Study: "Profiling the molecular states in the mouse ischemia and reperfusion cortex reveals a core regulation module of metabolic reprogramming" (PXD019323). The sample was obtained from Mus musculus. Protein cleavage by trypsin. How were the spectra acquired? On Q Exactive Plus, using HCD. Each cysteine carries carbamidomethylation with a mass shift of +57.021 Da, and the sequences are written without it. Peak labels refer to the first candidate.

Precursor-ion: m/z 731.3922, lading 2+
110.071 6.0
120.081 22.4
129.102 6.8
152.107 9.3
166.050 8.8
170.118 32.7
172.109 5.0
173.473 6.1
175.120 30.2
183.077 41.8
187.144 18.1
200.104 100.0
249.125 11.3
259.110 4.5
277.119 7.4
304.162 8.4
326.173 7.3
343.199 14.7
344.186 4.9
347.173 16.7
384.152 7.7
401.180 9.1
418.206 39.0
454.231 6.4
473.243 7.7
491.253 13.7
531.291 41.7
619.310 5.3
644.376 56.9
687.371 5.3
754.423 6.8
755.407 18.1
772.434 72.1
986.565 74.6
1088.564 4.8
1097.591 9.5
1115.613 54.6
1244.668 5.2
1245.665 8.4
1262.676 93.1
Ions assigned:
y1	175.12
y2	304.16
y3	418.21
y4	531.29
y5	644.38
y6	772.43
y7	986.57
y8	1115.61
y9	1262.68
b2	200.10
b3	347.17
y3-NH3	401.18
y6-H2O	754.42
y6-NH3	755.41
y8-H2O	1097.59
y9-H2O	1244.67
b2-NH3	183.08
a2	172.11
int. FE-CO	249.13
int. FE-H2O	259.11
int. FE	277.12
int. EK[+86.0368]-H2O	326.17
int. K[+86.0368]Q	343.20
int. EK[+86.0368]	344.19
int. FEK[+86.0368]-H2O	473.24
int. FEK[+86.0368]	491.25
int. QFEK[+86.0368]	619.31
imm. F	120.08
ID: AQFEK[+86.0368]QLLNER - 90%
Elemental formula: C64H104N18O21 | Calculated monoisotopic mass: 1460.7623 Da | Explained intensity: 87% | Cleavages seen: 9 of 10 | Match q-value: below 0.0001 | Neutral mass: 1460.770 Da | Order not shown by the fragments: A1-Q2